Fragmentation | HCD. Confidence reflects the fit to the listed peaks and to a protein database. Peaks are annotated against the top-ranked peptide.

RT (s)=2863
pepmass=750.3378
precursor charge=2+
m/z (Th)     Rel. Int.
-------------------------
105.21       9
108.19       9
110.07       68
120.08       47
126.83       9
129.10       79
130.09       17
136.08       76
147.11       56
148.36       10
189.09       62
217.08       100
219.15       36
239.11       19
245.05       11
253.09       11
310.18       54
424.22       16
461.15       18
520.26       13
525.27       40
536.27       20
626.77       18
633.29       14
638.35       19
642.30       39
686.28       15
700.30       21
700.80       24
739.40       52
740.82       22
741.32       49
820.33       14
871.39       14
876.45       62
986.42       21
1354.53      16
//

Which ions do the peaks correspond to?
147.11 -> y(1) +K | 310.18 -> y(2) +Y | 424.22 -> y(3) +N | 525.27 -> y(4) +T | 638.35 -> y(5) +L | 739.40 -> y(6) +T | 876.45 -> y(7) +H | 520.26 -> y(8)++ +Y | 642.30 -> y(10)++ +ED | 217.08 -> b(2) +SE | 461.15 -> b(4) +ED | 129.10 -> y(1)-H2O | 130.09 -> y(1)-NH3 | 633.29 -> y(10)-H2O++ | 189.09 -> a(2) | 741.32 -> precursor-H2O++ | 239.11 -> internal HT | 110.07 -> immonium H | 136.08 -> immonium Y

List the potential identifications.
SEEDYHTLTNYK
Probability: 99%

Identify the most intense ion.
The peak at m/z 217.08 belongs to b(2), i.e. the first 2 residues (SE), charge 1+.

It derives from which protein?
Chromodomain-helicase-DNA-binding protein 5 (CHD5, Q8TDI0), residues 151 to 162 (shared; other genes: 1).